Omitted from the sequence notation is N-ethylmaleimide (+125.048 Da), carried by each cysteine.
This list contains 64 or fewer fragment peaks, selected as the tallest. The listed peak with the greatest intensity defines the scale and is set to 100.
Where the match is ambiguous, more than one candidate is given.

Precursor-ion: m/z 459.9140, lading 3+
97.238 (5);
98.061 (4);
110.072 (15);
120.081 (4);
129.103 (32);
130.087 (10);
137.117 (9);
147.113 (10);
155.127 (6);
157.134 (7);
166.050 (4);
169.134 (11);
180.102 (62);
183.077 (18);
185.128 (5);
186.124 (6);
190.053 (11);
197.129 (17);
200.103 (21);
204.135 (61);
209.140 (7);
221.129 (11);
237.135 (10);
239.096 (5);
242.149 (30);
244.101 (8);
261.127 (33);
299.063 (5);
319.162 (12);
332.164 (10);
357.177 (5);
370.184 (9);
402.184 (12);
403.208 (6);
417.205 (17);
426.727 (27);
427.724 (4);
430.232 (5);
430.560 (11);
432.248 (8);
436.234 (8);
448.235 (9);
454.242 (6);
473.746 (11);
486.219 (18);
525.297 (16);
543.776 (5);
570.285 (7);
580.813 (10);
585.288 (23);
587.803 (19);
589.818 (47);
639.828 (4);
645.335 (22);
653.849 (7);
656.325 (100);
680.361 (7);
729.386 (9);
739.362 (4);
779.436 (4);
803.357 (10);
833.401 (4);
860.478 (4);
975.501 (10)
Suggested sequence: AQENRPHIIDGK
Estimated confidence: 0.99
Modified residues: none | Formula: C58H96N20O19 | Explained intensity: 40% | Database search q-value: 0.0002 | Protein's organism: Drosophila melanogaster | Observed mass: 1376.720 Da | Order not fixed by the main ion series: N4-R5, P6-H7
Ion assignments:
97.238 (5) ?;
98.061 (4) ?;
110.072 (15) imm H;
120.081 (4) ?;
129.103 (32) y1-H2O+;
130.087 (10) y1-NH3+;
137.117 (9) ?;
147.113 (10) y1+;
155.127 (6) ?;
157.134 (7) ?;
166.050 (4) ?;
169.134 (11) ?;
180.102 (62) ?;
183.077 (18) b2-NH3+;
185.128 (5) ?;
186.124 (6) y2-H2O+;
190.053 (11) ?;
197.129 (17) ?;
200.103 (21) b2+;
204.135 (61) y2+;
209.140 (7) ?;
221.129 (11) ?;
237.135 (10) ?;
239.096 (5) ?;
242.149 (30) ?;
244.101 (8) ?;
261.127 (33) ?;
299.063 (5) ?;
319.162 (12) y3+;
332.164 (10) ?;
357.177 (5) ?;
370.184 (9) ?;
402.184 (12) ?;
403.208 (6) ?;
417.205 (17) b7++;
426.727 (27) ?;
427.724 (4) ?;
430.232 (5) ?;
430.560 (11) ?;
432.248 (8) y4+;
436.234 (8) y11+++;
448.235 (9) ?;
454.242 (6) precursor-NH3+++;
473.746 (11) b8++;
486.219 (18) ?;
525.297 (16) y9++;
543.776 (5) ?;
570.285 (7) ?;
580.813 (10) y10-H2O++;
585.288 (23) ?;
587.803 (19) b10++;
589.818 (47) y10++;
639.828 (4) ?;
645.335 (22) y11-NH3++;
653.849 (7) y11++;
656.325 (100) ?;
680.361 (7) ?;
729.386 (9) ?;
739.362 (4) ?;
779.436 (4) y7+;
803.357 (10) ?;
833.401 (4) b7+;
860.478 (4) ?;
975.501 (10) ?

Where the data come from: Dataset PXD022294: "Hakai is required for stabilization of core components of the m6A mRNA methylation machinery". Sample species: Drosophila melanogaster. The sample: strain: S2R+; material: cells; silac mix: Hakai knockdown (heavy) vs lacZ control knockdown (light), forward. Peptides were generated by digestion with trypsin. How were the spectra acquired? On Q Exactive Plus, using HCD.